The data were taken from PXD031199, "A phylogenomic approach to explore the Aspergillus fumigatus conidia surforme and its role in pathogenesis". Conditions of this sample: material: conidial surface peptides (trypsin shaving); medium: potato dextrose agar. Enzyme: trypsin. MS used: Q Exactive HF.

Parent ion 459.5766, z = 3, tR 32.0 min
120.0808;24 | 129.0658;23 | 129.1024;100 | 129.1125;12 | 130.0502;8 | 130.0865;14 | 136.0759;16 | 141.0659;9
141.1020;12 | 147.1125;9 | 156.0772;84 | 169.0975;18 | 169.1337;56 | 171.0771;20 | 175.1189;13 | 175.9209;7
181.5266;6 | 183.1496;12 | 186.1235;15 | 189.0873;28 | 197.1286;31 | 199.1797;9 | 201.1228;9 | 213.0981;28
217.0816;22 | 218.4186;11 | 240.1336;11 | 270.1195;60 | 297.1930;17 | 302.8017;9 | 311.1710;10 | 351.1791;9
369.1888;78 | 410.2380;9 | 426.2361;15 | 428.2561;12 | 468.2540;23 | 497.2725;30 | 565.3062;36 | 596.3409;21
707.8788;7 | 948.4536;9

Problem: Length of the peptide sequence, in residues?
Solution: Its length is 14 residues.

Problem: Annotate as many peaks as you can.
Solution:
156.0772: y1 +H
213.0981: y2 +G
270.1195: y3 +G
369.1888: y4 +V
468.2540: y5 +V
565.3062: y6 +P
217.0816: b2 +TD
351.1791: y4-H2O
189.0873: a2
297.1930: internal PAK
410.2380: internal PVVGG
426.2361: internal PAKE
497.2725: internal PAKEA
596.3409: internal PAKEAV

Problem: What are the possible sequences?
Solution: TDPAKEAVPVVGGH, probability 99%

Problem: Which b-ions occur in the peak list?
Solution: b2.

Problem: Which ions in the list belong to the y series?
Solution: y1, y2, y3, y4, y5 and y6.